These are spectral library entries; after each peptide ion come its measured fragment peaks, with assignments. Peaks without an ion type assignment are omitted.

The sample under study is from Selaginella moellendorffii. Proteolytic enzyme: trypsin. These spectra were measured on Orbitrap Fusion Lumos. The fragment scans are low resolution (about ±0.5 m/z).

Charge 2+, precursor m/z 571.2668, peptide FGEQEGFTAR
347.2: 14 [y3]
462.3: 6 [b4]
494.4: 6 [y4]
551.5: 43 [y5]
552.6: 19 [y5 isotope]
562.6: 100 [prec-18(2+)]
591.4: 9 [b5]
680.5: 23 [y6]
681.4: 10 [y6 isotope]
791.6: 7 [y7-17]
795.6: 7 [b7]
808.6: 17 [y7]
809.7: 8 [y7 isotope]
994.7: 11 [y9]
How sure: secure

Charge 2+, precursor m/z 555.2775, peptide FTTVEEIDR
221.2: 8 [a2]
249.2: 12 [b2]
290.3: 7 [y2]
332.3: 11 [b3-18]
403.3: 9 [y3]
422.5: 45 [y7-18(2+)]
431.4: 25 [b4-18 or y7(2+)]
449.3: 8 [b4]
532.4: 20 [y4]
546.6: 85 [prec-18(2+)]
661.5: 67 [y5]
662.5: 19 [y5 isotope]
707.5: 4 [b6]
760.5: 28 [y6]
761.6: 13 [y6 isotope]
802.5: 4 [b7-18]
820.6: 4 [b7]
861.6: 100 [y7]
862.6: 49 [y7 isotope]
935.7: 6 [b8]
How sure: secure